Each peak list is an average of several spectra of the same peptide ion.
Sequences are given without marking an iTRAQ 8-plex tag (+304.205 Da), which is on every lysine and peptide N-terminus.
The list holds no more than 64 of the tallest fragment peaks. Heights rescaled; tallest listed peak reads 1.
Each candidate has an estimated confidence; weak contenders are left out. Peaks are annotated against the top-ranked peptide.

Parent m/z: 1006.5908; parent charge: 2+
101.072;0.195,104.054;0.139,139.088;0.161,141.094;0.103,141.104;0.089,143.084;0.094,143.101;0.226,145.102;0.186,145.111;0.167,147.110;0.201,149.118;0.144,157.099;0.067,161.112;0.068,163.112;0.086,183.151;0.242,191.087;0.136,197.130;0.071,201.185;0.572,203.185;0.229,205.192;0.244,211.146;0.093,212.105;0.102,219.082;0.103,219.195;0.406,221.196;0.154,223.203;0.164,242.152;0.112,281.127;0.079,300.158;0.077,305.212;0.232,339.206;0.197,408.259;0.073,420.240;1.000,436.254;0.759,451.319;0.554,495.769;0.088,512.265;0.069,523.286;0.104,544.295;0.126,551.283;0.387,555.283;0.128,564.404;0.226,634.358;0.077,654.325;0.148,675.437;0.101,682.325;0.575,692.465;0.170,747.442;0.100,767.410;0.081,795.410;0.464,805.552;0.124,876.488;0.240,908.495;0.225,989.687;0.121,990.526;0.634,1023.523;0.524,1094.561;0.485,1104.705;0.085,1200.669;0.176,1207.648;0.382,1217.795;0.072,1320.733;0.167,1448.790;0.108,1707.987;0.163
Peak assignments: 101.072 is imm. Q, 104.054 is imm. M, 242.152 is internal-IQ, 300.158 is internal-LDA, 305.212 is whole tag, 420.240 is b1, 451.319 is y1, 523.286 is a2, 551.283 is b2, 564.404 is y2, 654.325 is a3, 675.437 is y3-NH3, 682.325 is b3, 692.465 is y3, 767.410 is a4, 795.410 is b4, 805.552 is y4, 908.495 is b5, 989.687 is y6, 1023.523 is b6, 1094.561 is b7, 1104.705 is y7, 1207.648 is b8, 1217.795 is y8, 1320.733 is b9, 1448.790 is b10
Candidate: DMMLLDALIQLK
Match probability: 0.99
Mods: only the fixed ones | Elemental formula: C76[13C]14H158N20[15N]2O24S2 | From protein: Succinate dehydrogenase iron-sulfur subunit (sdhB, P07014) | Residues whose order the peaks leave open: none

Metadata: Taxonomy: Escherichia coli. MS/MS fragmentation: HCD.